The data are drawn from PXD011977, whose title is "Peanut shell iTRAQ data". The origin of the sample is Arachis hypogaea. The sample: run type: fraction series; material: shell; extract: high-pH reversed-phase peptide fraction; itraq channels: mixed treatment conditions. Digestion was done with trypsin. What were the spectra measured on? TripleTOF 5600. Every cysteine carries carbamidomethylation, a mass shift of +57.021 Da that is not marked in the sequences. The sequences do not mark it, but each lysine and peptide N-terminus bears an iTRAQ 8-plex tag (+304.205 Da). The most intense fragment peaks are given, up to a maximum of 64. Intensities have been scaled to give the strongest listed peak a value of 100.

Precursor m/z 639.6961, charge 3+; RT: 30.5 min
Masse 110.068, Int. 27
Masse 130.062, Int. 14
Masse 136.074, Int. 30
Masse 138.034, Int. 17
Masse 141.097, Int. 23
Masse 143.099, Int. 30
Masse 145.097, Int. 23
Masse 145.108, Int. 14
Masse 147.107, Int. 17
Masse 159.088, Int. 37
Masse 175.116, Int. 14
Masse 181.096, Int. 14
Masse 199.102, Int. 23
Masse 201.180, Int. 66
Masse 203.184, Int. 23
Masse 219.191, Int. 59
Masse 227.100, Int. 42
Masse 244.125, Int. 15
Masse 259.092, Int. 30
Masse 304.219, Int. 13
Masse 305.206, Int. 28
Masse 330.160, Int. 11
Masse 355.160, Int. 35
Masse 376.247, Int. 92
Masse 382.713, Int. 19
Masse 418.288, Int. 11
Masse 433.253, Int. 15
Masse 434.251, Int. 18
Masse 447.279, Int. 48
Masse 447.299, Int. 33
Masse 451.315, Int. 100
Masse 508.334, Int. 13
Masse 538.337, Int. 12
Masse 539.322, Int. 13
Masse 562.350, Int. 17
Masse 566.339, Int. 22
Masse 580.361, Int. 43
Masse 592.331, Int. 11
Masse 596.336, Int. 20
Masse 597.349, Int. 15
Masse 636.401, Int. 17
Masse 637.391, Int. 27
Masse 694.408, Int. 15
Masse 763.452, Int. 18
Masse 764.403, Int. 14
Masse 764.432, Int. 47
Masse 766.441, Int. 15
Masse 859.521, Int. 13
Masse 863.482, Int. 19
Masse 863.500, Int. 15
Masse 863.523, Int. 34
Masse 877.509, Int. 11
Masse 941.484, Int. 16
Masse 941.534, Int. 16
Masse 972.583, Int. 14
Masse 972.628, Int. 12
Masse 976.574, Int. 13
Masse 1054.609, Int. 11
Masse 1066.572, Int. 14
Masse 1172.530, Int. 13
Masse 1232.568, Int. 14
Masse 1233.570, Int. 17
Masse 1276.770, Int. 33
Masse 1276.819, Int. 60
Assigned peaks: 451.315 (y(1)), 539.322 (b(2)), 566.339 (y(2)), 596.336 (b(3)), 764.432 (b(5)), 863.500 (b(6)), 941.484 (y(5)), 976.574 (b(7))
Putative peptide: SFGPAVIFNNDK (high, 99%)
Modifications: only the fixed ones | Calculated monoisotopic mass: 1916.0617 Da | Error: +2.5 ppm | Explained intensity: 15% | Organism: Arachis hypogaea | Precursor neutral mass: 1916.066 Da